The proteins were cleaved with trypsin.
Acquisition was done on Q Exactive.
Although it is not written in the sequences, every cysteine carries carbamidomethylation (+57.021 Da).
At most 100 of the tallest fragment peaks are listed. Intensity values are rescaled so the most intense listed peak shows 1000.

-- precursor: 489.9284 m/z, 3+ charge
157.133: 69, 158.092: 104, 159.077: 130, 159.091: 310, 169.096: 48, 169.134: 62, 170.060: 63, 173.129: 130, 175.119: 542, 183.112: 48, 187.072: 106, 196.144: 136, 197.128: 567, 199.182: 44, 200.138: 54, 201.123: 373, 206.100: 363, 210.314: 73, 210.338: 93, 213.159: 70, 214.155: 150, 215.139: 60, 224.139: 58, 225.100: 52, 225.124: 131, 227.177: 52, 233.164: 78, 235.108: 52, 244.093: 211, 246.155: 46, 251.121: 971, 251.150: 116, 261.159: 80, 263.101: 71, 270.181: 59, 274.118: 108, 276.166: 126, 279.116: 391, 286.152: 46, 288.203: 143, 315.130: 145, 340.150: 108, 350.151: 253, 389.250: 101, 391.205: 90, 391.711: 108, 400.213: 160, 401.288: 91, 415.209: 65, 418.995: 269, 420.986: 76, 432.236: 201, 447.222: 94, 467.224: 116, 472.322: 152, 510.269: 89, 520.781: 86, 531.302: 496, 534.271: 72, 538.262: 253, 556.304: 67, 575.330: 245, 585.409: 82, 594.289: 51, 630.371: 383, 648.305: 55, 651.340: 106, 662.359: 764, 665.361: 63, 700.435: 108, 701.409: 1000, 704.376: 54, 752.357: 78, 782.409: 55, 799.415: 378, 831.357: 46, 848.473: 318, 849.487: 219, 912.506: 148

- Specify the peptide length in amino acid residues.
  13 residues.

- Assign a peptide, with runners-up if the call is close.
  QLDAGALHSWLTR (99%)

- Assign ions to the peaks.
  158.09 is y1-NH3, 159.09 is immonium W, 175.12 is y1, 214.16 is a2, 224.14 is b2-H2O, 225.12 is b2-NH3, 244.09 is internal DAG, 276.17 is y2, 315.13 is internal DAGA, 340.15 is b3-NH3, 389.25 is y3, 391.21 is y6-H2O^2+, 400.21 is y6^2+, 447.22 is b9^2+, 467.22 is b5-H2O, 520.78 is y9^2+, 538.26 is b6-H2O, 556.30 is y10^2+, 575.33 is y4, 651.34 is b7-H2O, 662.36 is y5, 799.42 is y6, 912.51 is y7